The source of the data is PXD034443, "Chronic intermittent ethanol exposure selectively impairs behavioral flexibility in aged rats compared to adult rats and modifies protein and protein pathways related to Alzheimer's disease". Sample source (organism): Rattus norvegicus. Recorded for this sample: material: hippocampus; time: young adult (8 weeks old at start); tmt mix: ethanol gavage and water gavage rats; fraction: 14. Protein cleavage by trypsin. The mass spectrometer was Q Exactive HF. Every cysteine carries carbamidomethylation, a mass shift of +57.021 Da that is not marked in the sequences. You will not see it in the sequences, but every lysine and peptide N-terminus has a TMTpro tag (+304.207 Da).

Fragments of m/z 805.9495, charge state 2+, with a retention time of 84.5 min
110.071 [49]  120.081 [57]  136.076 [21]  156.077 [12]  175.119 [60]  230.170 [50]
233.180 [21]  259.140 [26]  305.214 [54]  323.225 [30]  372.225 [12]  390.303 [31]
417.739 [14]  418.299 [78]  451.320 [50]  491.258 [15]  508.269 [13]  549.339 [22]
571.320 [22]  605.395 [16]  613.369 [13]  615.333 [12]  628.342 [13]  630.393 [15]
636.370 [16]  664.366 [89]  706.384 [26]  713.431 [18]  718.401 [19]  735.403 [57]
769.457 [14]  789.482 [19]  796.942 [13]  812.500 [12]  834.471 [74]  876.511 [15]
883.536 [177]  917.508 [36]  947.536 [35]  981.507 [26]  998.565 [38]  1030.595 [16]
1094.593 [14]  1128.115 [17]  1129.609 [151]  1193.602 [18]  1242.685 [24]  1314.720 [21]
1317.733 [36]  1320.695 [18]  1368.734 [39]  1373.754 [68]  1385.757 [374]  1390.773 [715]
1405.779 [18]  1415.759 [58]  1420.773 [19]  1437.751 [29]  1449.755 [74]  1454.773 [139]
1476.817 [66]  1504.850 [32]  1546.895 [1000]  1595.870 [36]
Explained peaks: 883.536 = y8-CH4SO; 1129.609 = y10-CH4SO; 664.366 = b3; 418.299 = b1; 834.471 = b5; 175.119 = y1; 735.403 = b4; 305.214 = whole tag; 998.565 = y9-CH4SO; 1317.733 = b9-H2O; 917.508 = b6-CH4SO; 947.536 = y8; 390.303 = a1; 981.507 = b6; 259.140 = y2-NH3; 549.339 = b2; 1193.602 = y10; 713.431 = y6-CH4SO; 1030.595 = b7-CH4SO; 636.370 = a3; 630.393 = y5; 1094.593 = b7; 613.369 = y5-NH3; 796.942 = p-H2O++; 812.500 = y7-CH4SO; 372.225 = y3-NH3
Candidates, best first:
1. LMDAVM[Oxidation]LQLTR [good, 90%]
Precursor error: -0.7 ppm | Precursor neutral mass: 1609.884 Da